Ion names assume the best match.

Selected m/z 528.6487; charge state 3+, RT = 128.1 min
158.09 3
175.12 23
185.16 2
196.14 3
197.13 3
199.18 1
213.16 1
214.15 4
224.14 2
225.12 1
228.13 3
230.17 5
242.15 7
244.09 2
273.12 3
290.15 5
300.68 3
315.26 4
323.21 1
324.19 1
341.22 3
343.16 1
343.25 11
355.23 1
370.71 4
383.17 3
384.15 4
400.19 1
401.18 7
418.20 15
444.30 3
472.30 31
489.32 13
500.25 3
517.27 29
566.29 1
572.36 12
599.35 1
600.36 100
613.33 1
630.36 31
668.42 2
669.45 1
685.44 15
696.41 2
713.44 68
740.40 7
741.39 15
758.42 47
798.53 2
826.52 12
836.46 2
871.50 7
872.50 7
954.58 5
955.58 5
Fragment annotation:
- y1-NH3, 158.09
- y1, 175.12
- int LV-CO, 185.16
- int LV, 213.16
- int QL-CO, 214.15
- int VQ, 228.13
- tag ion, 230.17
- int QL, 242.15
- int QD, 244.09
- y2-NH3, 273.12
- y2, 290.15
- a1, 315.26
- int QLV, 341.22
- int VQD, 343.16
- b1, 343.25
- int QLI, 355.23
- y6-H2O^2+, 370.71
- y3-H2O, 400.19
- y3-NH3, 401.18
- y3, 418.20
- a2, 444.30
- b2, 472.30
- y4-NH3, 500.25
- y4, 517.27
- a3, 572.36
- b3, 600.36
- y5-NH3, 613.33
- y5, 630.36
- a4, 685.44
- b4-NH3, 696.41
- b4, 713.44
- y6-H2O, 740.40
- y6-NH3, 741.39
- y6, 758.42
- a5, 798.53
- b5, 826.52
- y7, 871.50
- y7 isotope, 872.50
- b6, 954.58
- b6 isotope, 955.58
Top hit: (+229.16)-LEQLIQLVQDR
Conf.: 0.99
Formula: C67[13C]4H123N18[15N]O21 | Mass error: -0.2 ppm | Matched intensity: 92% | Cleavages seen: 10 of 10 | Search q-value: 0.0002 | Species: Drosophila melanogaster | Residues whose order the peaks leave open: none

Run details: The biological material was derived from Drosophila melanogaster. Sample details: run type: fraction series; strain: w1118; material: thorax (skeletal muscle), male; mixed conditions: age 1 week and 8 weeks; fraction: 11. Protein cleavage by trypsin. Fragmentation by HCD; spectra measured on Orbitrap Fusion.